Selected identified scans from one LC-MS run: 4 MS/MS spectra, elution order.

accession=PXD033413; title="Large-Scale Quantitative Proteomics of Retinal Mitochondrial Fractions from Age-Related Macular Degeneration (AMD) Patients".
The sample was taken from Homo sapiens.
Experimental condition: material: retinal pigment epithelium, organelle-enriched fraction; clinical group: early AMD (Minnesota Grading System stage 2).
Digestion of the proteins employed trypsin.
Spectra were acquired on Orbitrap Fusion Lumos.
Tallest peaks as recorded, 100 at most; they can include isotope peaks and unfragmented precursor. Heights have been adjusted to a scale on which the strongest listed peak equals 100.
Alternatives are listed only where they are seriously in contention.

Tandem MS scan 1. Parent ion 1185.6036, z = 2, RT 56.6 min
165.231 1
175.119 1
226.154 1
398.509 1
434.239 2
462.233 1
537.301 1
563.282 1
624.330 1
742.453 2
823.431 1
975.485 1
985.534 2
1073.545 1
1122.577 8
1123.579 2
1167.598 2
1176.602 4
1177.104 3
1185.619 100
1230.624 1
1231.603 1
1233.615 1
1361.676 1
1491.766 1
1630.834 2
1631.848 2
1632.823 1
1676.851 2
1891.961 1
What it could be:
#1 QPGPVTNGQLQQPTTGAASGGYIK (prob. 90%)
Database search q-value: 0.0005 | Source protein: Synaptosomal-associated protein 23 (SNAP23, O00161) | Residues: 118-141 | Neutral mass: 2369.193 Da
Identified fragments: 537.301 is y5 | 624.330 is y6 | 823.431 is y9 | 1122.577 is y12 | 1491.766 is y15 | 1676.851 is y17 | 1891.961 is y19 | 1233.615 is y13-NH3 | 1361.676 is y14-NH3 | 462.233 is b5-NH3 | 563.282 is b6-NH3 | 975.485 is b10-NH3 | 1230.624 is b12-H2O | 1231.603 is b12-NH3 | 1176.602 is precursor-H2O²⁺ | 1123.579 is y12 13C | 1177.104 is precursor-H2O²⁺ 13C

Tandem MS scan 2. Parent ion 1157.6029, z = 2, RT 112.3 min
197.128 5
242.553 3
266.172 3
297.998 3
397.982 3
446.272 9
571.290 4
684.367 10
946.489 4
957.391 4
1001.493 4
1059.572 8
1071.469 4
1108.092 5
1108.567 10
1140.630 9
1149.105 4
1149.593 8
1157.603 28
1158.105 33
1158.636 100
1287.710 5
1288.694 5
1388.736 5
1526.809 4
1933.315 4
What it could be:
#1 VPVFGTSTHTLDISQLGDLGTR (prob. 90%)
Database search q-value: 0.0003 | Source protein: Protein EFR3 homolog A (EFR3A, Q14156) | Residues: 409-430 | Neutral mass: 2313.191 Da
Identified fragments: 446.272 is y4 | 946.489 is y9 | 1059.572 is y10 | 1287.710 is y12 | 1388.736 is y13 | 1108.092 is y21²⁺ | 197.128 is b2 | 1001.493 is y19-NH3²⁺ | 1149.105 is precursor-NH3²⁺ | 1157.603 is precursor²⁺ | 1158.105 is precursor²⁺ 13C

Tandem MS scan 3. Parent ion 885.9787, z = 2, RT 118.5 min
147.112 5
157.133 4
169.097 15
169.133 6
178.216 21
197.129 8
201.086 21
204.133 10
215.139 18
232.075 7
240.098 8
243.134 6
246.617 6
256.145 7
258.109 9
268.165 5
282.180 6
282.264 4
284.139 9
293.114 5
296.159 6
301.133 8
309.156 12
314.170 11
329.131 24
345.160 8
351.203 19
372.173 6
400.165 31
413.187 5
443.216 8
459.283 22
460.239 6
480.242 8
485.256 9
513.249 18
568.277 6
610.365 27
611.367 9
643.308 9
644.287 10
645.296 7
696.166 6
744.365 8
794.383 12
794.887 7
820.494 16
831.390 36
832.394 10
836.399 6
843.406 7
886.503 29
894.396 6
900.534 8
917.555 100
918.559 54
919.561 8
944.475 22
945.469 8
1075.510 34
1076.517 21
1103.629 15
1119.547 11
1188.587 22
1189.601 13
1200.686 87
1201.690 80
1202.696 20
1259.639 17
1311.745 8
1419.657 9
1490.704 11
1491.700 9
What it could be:
#1 ELAEQPWPPLPAGPLR (prob. 99%)
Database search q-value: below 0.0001 | Source protein: Polyamine-transporting ATPase 13A2 (ATP13A2, Q9NQ11) | Residues: 1165-1180 | Neutral mass: 1769.943 Da
Identified fragments: 610.365 is y6 | 917.555 is y9 | 459.283 is y9²⁺ | 1103.629 is y10 | 1200.686 is y11 | 243.134 is b2 | 314.170 is b3 | 443.216 is b4 | 900.534 is y9-NH3 | 296.159 is b3-H2O | 836.399 is b7-H2O | 215.139 is a2 | 268.165 is internal GPL | 282.180 is internal LPA | 611.367 is y6 13C | 918.559 is y9 13C | 919.561 is y9 13C2 | 1201.690 is y11 13C | 1202.696 is y11 13C2

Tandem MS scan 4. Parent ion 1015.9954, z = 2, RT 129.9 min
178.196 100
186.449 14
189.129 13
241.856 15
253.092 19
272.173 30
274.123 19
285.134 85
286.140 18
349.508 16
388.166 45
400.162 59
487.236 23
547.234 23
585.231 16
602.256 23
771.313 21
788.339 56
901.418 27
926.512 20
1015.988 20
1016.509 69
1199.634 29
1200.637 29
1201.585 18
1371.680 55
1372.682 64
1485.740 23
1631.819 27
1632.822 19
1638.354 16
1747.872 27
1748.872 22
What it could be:
#1 FHDFLGDSWGILFSHPR (prob. 90%)
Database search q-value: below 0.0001 | Source protein: Peroxiredoxin-6 (PRDX6, P30041) | Residues: 25-41 | Neutral mass: 2029.976 Da
Identified fragments: 272.173 is y2 | 926.512 is y8 | 1199.634 is y10 | 1371.680 is y12 | 1631.819 is y14 | 285.134 is b2 | 400.162 is b3 | 547.234 is b4 | 286.140 is internal LGD | 1200.637 is y10 13C | 1372.682 is y12 13C | 1632.822 is y14 13C